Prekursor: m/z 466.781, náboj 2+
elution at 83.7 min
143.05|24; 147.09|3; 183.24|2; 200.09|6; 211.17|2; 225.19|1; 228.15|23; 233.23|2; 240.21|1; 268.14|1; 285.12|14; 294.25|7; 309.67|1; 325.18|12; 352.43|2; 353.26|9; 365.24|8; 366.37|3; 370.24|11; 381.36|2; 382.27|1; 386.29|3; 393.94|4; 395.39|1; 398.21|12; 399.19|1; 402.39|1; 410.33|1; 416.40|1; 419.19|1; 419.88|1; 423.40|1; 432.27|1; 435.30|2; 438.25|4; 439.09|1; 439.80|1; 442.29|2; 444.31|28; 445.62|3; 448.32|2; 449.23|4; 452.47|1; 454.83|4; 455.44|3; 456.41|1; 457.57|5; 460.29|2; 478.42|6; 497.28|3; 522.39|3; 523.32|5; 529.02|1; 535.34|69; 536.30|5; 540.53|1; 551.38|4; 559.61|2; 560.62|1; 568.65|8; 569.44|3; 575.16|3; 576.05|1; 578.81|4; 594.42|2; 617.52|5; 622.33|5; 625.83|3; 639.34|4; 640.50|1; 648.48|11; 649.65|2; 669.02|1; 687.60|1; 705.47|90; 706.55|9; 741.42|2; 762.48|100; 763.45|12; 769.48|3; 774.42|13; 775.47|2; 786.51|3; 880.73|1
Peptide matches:
  (cam)-IGGIGLAFK 0.75
  none of these 0.25
Measured neutral mass: 931.547 Da
Interpreted peaks: 762.48 = y8, 705.47 = y7, 535.34 = y5, 143.05 = a1, 228.15 = b2, 285.12 = b3, 325.18 = y6^2+, 398.21 = b4, 763.45 = y8 M+1, 648.48 = y6, 370.24 = a4, 353.26 = y7^2+, 706.55 = y7 M+1, 365.24 = y3, 294.25 = y2, 478.42 = y4, 200.09 = a2, 536.30 = y5 M+1, 639.34 = b7, 147.09 = y1, 366.37 = y3 M+1, 455.44 = b5, 786.51 = b8, 649.65 = y6 M+1, 640.50 = b7 M+1, 399.19 = b4 M+1, 456.41 = b5 M+1

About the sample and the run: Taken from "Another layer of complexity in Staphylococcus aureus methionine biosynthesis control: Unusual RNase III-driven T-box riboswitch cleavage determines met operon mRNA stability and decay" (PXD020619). The sample was obtained from Staphylococcus aureus subsp. aureus str. Newman. Sample details: strain: Newman; material: cells; medium: chemically defined medium without methionine; treatment: methionine addition after methionine deprivation; dose: 10 mM methionine; time: 60 min after methionine addition; method: Orbitrap Elite, label-free. Digestion was done with trypsin. Peptides were fragmented with CID. Low-resolution MS/MS; allow 0.5 m/z on fragment masses.